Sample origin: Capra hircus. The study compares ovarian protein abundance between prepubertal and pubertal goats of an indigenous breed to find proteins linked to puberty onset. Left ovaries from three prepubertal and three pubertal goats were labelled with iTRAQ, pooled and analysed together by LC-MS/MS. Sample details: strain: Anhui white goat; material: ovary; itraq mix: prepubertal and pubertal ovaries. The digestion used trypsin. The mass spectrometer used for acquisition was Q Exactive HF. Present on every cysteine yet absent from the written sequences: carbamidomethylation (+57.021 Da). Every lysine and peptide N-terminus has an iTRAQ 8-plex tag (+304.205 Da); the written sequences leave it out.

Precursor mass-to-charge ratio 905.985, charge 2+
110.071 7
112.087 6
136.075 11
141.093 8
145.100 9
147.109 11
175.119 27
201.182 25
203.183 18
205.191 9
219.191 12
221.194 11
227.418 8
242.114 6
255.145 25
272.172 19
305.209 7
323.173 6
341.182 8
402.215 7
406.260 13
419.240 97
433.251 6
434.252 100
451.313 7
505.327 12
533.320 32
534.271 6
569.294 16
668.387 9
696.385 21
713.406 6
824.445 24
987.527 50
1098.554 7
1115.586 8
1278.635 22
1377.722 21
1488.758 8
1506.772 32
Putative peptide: EVYQPGSVLDFPR
Assignment confidence: near certain, 99%
Monoisotopic mass: 1809.9568 Da | Matched intensity: 75% | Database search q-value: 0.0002 | Source protein: Guanine nucleotide-binding protein-like 1 (GNL1, A0A452FB45) | Organism: Capra hircus | Measured neutral mass: 1809.955 Da | Residues whose order the peaks leave open: P5-L9
Fragment assignments: {"immonium R-NH3": 112.087, "immonium Y": 136.075, "y1": 175.119, "internal PGS": 242.114, "y2-NH3": 255.145, "y2": 272.172, "internal PGSV": 341.182, "y3-NH3": 402.215, "a1": 406.260, "y3": 419.240, "b1": 434.252, "a2": 505.327, "b2": 533.320, "y4": 534.271, "internal PGSVLD": 569.294, "a3": 668.387, "b3": 696.385, "b4": 824.445, "y9": 987.527, "y10-NH3": 1098.554, "y10": 1115.586, "y11": 1278.635, "y12": 1377.722}